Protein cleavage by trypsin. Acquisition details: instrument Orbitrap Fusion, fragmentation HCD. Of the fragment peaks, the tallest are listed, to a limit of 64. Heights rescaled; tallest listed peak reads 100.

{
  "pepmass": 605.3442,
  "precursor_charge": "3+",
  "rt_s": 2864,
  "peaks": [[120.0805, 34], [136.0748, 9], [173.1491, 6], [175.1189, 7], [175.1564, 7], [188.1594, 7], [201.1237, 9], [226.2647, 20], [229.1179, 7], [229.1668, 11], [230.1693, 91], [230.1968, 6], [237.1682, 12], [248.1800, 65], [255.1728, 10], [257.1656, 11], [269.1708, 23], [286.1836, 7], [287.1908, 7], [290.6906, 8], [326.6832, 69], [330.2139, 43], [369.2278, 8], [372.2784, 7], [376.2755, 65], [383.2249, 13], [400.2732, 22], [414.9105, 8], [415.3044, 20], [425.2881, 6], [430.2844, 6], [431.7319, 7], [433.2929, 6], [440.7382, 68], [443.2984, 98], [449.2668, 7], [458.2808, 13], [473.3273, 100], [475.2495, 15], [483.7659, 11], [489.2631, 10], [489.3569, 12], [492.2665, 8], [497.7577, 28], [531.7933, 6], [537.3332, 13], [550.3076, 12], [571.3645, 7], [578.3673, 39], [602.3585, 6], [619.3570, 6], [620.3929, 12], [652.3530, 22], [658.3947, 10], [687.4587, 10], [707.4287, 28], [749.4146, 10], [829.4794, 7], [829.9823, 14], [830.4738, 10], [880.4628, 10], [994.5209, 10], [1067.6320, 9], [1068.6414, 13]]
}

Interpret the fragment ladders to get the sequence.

Converting the precursor at m/z 605.3442 (3+) to neutral mass gives 1813.011 Da.

y ions in order from the C-terminus, measured from water plus a proton (19.018):
y1 376.2755: +357.2577 = K(+229.16)
y2 473.3273: +97.0518 = P
y3 620.3929: +147.0656 = F
y4 707.4287: +87.0358 = S
Step from the final y ion to the whole peptide (MH+): 1106.59 = a stretch that the mass alone does not identify

Start at 1.007 (a proton) and follow the b series from the N-terminus:
b1 287.1908: +286.1835 = G with the terminal +229.16
b2 400.2732: +113.0824 = L/I
b3 537.3332: +137.0600 = H
b4 652.3530: +115.0198 = D
b6 880.4628: +228.1098 = perhaps D + L/I, or E + V, or M + P (order unknown)
b7 994.5209: +114.0581 = N

Given the precursor mass, the b ion at 994.5209 and the y ion at 707.4287 break bonds that are 113.08 apart: L/I

So far the sequence reads (+229.16)-GLHD<gap 228.1098>NLSFPK(+229.16), with masses in place of the unread parts. Each L may be isoleucine.

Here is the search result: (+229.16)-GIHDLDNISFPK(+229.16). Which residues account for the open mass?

- LD: calculated 228.111, observed 228.1098
Calculated mass 1813.014 Da; observed 1813.011 Da.

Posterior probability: 99%
Peak assignments: Imm-F at 120.0805, internal IS at 201.1237, internal DL at 229.1179, tag ion at 230.1693, y2²⁺ at 237.1682, b3²⁺ at 269.1708, b1 at 287.1908, b4²⁺ at 326.6832, a2 at 372.2784, y1 at 376.2755, b5²⁺ at 383.2249, b2 at 400.2732, b6-H2O²⁺ at 431.7319, b6²⁺ at 440.7382, y2 at 473.3273, b7²⁺ at 497.7577, b3 at 537.3332, y3 at 620.3929, b4 at 652.3530, y4 at 707.4287, b6 at 880.4628, b7 at 994.5209